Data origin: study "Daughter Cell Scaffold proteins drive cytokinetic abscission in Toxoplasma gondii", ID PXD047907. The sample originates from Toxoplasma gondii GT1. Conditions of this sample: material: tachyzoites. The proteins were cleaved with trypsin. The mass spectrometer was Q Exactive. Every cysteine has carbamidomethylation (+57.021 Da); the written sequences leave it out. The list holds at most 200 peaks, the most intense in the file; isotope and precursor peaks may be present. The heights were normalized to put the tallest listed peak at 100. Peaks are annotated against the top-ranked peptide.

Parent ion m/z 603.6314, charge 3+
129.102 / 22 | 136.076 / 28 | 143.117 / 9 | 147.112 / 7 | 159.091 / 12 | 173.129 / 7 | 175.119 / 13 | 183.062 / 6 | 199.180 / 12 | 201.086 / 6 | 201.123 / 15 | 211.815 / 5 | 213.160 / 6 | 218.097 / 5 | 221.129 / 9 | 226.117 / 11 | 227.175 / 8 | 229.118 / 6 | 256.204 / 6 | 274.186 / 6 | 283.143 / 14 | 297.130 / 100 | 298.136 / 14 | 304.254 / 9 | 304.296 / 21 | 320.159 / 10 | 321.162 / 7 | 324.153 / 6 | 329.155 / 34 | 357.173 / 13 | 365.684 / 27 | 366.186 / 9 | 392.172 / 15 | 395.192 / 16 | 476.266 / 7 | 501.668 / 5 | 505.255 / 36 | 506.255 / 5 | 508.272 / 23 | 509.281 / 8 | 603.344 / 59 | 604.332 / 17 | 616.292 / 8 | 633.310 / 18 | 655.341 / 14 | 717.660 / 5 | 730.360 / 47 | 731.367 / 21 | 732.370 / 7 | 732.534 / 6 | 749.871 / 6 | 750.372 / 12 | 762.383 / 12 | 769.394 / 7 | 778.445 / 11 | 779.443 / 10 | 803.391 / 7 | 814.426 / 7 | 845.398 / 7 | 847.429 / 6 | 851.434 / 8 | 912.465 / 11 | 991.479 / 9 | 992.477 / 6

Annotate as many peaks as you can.
136.08 immonium Y, 175.12 y1, 283.14 a2, 324.15 PPE internal, 357.17 y6-NH3++, 365.68 y6++, 366.19 y6++ M+1, 392.17 y3, 395.19 PPEA internal, 505.26 y4, 506.26 y4 M+1, 508.27 PPEAL internal, 616.29 y5-NH3, 633.31 y5, 655.34 PPEALF internal, 730.36 y6, 731.37 y6 M+1, 732.37 y6 M+2, 749.87 y13++, 991.48 y8, 992.48 y8 M+1

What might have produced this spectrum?
FYPPEALFNPQLCGR - high, 99%

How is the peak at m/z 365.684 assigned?
The signal at m/z 365.684 is annotated y6++: the last 6 residues (PQLCGR), charge 2+.